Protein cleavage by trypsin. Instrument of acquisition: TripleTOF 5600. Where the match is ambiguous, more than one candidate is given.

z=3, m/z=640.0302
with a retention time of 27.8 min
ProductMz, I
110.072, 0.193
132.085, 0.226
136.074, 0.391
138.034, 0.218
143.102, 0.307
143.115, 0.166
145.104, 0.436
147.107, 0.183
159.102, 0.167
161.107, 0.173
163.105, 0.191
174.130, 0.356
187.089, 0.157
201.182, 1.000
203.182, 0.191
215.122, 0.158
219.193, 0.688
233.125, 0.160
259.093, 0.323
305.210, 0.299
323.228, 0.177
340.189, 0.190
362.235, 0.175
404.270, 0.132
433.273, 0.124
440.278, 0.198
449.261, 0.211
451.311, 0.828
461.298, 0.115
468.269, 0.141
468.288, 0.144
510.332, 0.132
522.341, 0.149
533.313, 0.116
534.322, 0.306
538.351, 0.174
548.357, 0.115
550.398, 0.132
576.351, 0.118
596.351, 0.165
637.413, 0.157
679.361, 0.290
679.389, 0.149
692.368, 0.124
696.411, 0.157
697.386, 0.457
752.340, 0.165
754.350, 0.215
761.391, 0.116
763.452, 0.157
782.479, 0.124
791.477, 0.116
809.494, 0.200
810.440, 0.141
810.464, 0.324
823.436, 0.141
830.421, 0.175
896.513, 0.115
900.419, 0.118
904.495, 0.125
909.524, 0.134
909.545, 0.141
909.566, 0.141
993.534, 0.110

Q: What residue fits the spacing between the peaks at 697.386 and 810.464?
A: Between the peaks lies a gap of 113.078, matching leucine or isoleucine (L/I), for which the residue mass is 113.084.

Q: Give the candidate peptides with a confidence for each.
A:
1. [+304.2054]-GSFTIVLSGDSVK[+304.2054] (99%)

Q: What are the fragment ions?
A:
451.311	y1
697.386	b4
810.464	b5
305.210	whole tag
679.361	b4-H2O
449.261	b2
362.235	b1
637.413	y3
909.545	b6
896.513	y6

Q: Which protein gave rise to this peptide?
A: Probable 6-phosphogluconolactonase (Ahy_A08g037935, A0A445BSF3), residues 105 to 117 (not unique: other genes encoding it, 1).

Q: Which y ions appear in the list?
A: y1, y3 and y6.

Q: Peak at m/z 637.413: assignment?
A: Ion y3 is the peak at m/z 637.413: the last 3 residues (SVK), charge 1+.